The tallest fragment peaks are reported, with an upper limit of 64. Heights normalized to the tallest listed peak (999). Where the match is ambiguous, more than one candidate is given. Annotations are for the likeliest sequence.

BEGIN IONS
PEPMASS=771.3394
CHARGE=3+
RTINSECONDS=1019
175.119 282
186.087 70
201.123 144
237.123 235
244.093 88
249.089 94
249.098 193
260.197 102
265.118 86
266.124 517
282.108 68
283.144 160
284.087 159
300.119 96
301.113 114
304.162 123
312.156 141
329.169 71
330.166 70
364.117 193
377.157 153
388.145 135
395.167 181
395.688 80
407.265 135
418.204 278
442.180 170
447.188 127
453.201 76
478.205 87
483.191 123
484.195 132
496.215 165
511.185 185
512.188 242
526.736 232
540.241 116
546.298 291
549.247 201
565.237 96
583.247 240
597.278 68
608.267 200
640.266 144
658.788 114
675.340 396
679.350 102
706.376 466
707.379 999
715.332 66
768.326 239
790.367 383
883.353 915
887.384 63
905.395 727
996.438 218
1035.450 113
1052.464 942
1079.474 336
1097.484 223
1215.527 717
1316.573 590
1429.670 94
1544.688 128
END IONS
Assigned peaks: 175.119 y1 | 304.162 y2 | 418.204 y3 | 546.298 y4 | 675.340 y5 | 790.367 y6 | 395.688 y6²⁺ | 905.395 y7 | 453.201 y7²⁺ | 1052.464 y8 | 526.736 y8²⁺ | 1215.527 y9 | 608.267 y9²⁺ | 1316.573 y10 | 658.788 y10²⁺ | 1429.670 y11 | 715.332 y11²⁺ | 1544.688 y12 | 266.124 b2 | 395.167 b3 | 496.215 b4 | 583.247 b5 | 640.266 b6 | 768.326 b7 | 883.353 b8 | 442.180 b8²⁺ | 996.438 b9 | 1097.484 b10 | 549.247 b10²⁺ | 329.169 y5-H2O²⁺ | 887.384 y7-H2O | 249.098 b2-NH3 | 377.157 b3-H2O | 478.205 b4-H2O | 565.237 b5-H2O | 1079.474 b10-H2O | 540.241 b10-H2O²⁺ | 186.087 internal-GQ | 237.123 internal-TY-CO | 244.093 internal-QD | 265.118 internal-TY | 301.113 internal-GQD | 312.156 internal-DLT-H2O | 330.166 internal-DLT | 388.145 internal-SGQD
Possible peptides: {"HQETSGQDLTYFDDEKNER": 0.99}
Modified residues: none; Formula: C96H142N28O39; Precursor mass error: -1.1 ppm; Matched intensity: 75%; Bond coverage: 17 of 18; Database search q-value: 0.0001; Protein match: Glycine--tRNA ligase (glyS, C7GAH5); Taxon: Roseburia intestinalis; Neutral mass: 2310.996 Da

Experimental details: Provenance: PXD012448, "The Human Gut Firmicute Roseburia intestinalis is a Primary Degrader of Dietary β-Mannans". The biological source of the sample is Roseburia intestinalis L1-82. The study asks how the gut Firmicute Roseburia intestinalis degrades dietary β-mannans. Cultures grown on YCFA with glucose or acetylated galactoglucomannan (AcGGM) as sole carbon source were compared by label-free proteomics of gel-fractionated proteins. Sample details: strain: L1-82; genome: PRJNA30005; medium: YCFA with 0.5% glucose; time: mid-exponential phase. Enzymatic digestion was performed using trypsin. Recorded with HCD fragmentation (instrument: Q Exactive).